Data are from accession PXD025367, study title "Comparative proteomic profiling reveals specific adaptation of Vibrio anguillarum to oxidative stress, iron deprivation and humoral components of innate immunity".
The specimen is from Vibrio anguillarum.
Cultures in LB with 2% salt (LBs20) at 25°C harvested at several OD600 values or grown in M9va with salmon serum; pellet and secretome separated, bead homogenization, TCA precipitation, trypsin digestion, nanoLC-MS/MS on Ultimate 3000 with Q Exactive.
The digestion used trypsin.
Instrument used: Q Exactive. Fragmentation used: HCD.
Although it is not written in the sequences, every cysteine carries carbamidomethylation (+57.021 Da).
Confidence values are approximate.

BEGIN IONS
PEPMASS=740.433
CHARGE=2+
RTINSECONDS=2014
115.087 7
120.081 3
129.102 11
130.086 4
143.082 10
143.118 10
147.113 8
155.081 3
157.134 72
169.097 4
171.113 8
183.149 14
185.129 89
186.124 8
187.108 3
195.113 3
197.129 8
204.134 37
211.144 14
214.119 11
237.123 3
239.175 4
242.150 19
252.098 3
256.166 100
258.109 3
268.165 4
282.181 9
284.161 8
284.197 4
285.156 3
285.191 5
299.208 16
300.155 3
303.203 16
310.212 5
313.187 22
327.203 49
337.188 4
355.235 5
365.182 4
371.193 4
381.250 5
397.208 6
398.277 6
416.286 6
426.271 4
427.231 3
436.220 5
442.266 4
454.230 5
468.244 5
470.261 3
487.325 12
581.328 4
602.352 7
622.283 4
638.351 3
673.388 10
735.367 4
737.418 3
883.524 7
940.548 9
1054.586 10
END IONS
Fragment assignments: y1 +K (147.113), y2 +G (204.134), y3 +V (303.203), y4 +L (416.286), y5 +A (487.325), y6 +D (602.352), y7 +A (673.388), y9 +PI (883.524), y9(2+) (442.266), y10 +G (940.548), y11 +N (1054.586), b2 +AI (185.129), b3 +A (256.166), b4 +A (327.203), b5 +V (426.271), y1-H2O (129.102), y1-NH3 (130.086), y2-H2O (186.124), y2-NH3 (187.108), y3-H2O (285.191), y4-H2O (398.277), a2 (157.134), a4 (299.208), AA-CO internal (115.087), AA internal (143.082), AV-CO internal (143.118), GP internal (155.081), AV internal (171.113), PI-CO internal (183.149), PI internal (211.144), VN internal (214.119), AAV internal (242.150), ADA internal (258.109), GPI internal (268.165), PIA internal (282.181), ALV internal (284.197), AVN internal (285.156), IAD internal (300.155), IAAV internal (355.235), IADA internal (371.193), PIAD internal (397.208), PIADA internal (468.244), PIADAL internal (581.328)
Shortlist:
1) AIAAVNGPIADALVGK	0.99
Matched intensity: 86%
Bonds covered: 13 of 15
Protein's organism: Vibrio anguillarum
Precursor neutral mass: 1478.851 Da
Residues whose order the peaks leave open: A1-I2, P8-I9